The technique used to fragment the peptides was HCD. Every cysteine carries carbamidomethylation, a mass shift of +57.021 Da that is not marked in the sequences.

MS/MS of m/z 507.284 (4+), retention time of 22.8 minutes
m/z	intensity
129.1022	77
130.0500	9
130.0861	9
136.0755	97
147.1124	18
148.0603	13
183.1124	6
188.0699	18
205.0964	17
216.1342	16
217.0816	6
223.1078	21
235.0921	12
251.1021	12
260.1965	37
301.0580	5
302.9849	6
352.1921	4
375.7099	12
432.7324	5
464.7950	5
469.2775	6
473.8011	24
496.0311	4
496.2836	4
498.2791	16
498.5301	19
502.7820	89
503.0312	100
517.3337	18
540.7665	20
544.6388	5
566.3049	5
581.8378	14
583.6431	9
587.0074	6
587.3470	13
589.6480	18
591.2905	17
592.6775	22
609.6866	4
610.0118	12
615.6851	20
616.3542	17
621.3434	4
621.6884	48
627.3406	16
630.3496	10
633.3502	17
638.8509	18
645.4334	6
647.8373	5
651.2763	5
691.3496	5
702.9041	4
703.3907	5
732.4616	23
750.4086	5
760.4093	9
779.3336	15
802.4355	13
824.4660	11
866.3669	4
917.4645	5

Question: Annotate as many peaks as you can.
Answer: y1 +K at 147.1124, y2 +L at 260.1965, y4 +KE at 517.3337, y5 +K at 645.4334, y6 +S at 732.4616, y8++ +TL at 473.8011, y10++ +TD at 581.8378, y11++ +N at 638.8509, y12++ +K at 702.9041, y13++ +D at 760.4093, y14++ +K at 824.4660, y15+++ +K at 592.6775, y16+++ +S at 621.6884, b2 +YS at 251.1021, b6 at 750.4086, b6++ at 375.7099, b7++ +N at 432.7324, b9++ +TD at 540.7665, b10++ +T at 591.2905, b11++ +L at 647.8373, b12++ +S at 691.3496, b15+++ +KKE at 589.6480, b16+++ +L at 627.3406, y1-H2O at 129.1022, y1-NH3 at 130.0861, y8-H2O++ at 464.7950, y11-NH3++ at 630.3496, a2 at 223.1078, precursor-H2O++++ at 502.7820, precursor-NH3++++ at 503.0312, SK internal at 216.1342, TD internal at 217.0816, immonium Y at 136.0755

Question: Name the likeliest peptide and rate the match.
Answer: YSKKDKNTDTLSKKELK
Estimated probability: 0.99

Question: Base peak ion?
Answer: The ion at m/z 503.0312 is precursor-NH3++++, corresponding to the whole peptide after loss of ammonia.

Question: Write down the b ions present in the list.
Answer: b2, b6, b7, b9, b10, b11, b12, b15 and b16.

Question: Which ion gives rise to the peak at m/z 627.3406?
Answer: The annotation at m/z 627.3406 is b16+++, which stands for the first 16 residues (YSKKDKNTDTLSKKEL), charge 3+.

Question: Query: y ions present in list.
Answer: y1, y2, y4, y5, y6, y8, y10, y11, y12, y13, y14, y15 and y16.